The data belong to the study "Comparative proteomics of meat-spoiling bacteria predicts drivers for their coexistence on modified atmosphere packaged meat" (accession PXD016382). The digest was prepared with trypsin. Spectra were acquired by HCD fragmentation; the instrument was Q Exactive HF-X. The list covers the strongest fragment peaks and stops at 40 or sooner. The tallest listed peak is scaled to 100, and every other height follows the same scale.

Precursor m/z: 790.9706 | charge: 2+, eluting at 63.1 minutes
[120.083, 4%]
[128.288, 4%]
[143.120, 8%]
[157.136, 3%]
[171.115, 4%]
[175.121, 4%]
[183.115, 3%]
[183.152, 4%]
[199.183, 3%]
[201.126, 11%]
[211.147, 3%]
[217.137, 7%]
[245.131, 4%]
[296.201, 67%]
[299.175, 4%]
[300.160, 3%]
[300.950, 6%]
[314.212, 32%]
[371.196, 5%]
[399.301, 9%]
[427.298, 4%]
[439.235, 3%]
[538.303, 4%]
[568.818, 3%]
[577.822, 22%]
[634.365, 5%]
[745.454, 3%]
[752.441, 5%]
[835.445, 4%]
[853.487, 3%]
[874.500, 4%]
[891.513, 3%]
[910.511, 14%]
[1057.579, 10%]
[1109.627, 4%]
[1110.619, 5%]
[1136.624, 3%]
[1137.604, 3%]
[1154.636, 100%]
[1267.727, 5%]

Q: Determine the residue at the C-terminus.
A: R (arginine).

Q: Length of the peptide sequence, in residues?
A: 14 residues in total.

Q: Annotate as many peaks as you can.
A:
- y1, 175.121
- y3, 439.235
- y4, 538.303
- y6, 752.441
- y7, 853.487
- y8, 910.511
- y9, 1057.579
- y10, 1154.636
- y10^2+, 577.822
- y11, 1267.727
- y11^2+, 634.365
- b2, 201.126
- b3, 314.212
- b4, 427.298
- y10-H2O, 1136.624
- y10-NH3, 1137.604
- y10-H2O^2+, 568.818
- b2-H2O, 183.115
- b3-H2O, 296.201
- a4, 399.301
- int LP-CO, 183.152
- int LP, 211.147
- int PF-CO, 217.137
- int PF, 245.131
- imm F, 120.083

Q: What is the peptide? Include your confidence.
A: LSLLPFGTTIVTYR
Reliability: 0.99

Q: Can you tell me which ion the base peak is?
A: The peak at m/z 1154.636 is the ion y10, which here means the last 10 residues (PFGTTIVTYR), charge 1+.

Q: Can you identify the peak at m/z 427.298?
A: The annotation at m/z 427.298 is b4, which stands for the first 4 residues (LSLL), charge 1+.